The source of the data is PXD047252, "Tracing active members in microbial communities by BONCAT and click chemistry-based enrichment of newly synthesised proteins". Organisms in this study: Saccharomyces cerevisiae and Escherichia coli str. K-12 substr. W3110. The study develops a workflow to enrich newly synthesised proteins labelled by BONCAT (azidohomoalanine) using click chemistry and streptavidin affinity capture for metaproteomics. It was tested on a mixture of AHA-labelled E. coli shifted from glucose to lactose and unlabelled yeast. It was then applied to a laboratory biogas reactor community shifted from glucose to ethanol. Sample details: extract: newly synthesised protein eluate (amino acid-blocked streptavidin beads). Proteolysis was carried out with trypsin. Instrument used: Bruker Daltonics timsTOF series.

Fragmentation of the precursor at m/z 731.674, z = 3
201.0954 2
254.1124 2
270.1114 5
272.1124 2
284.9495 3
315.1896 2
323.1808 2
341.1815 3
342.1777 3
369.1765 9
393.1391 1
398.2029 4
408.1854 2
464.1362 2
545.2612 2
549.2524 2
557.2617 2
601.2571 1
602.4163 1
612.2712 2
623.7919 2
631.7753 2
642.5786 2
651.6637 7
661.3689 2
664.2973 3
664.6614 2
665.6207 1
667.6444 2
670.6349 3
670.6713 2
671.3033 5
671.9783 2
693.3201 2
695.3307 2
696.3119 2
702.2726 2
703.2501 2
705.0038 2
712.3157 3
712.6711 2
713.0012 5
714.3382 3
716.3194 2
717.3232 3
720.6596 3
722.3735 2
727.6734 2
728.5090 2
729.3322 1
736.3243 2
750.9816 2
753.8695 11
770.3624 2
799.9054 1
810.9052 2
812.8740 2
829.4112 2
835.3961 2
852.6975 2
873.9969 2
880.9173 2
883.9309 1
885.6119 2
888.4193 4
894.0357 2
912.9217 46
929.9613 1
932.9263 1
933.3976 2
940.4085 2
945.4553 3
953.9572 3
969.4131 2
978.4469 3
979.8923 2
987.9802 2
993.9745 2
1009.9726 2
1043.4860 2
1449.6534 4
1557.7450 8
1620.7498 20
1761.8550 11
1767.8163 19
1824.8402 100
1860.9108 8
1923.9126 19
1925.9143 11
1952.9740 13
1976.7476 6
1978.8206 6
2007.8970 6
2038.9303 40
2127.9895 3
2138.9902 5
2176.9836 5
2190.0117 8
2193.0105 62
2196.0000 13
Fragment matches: y14 at 1620.7498, y15 +F at 1767.8163, y16 +G at 1824.8402, y16(2+) at 912.9217, y17 +V at 1923.9126, y18 +D at 2038.9303, y19(3+) +P at 712.6711, b3 +GPD at 270.1114, b4 +V at 369.1765, b9 at 888.4193, y17-17(2+) at 953.9572, b5-18 at 408.1854, a4 at 341.1815, p at 2193.0105
Plausible peptides: {"GPDVGFDSINDRPM[+15.9949]AEELSK": "70%"}
Precursor neutral mass: 2192.000 Da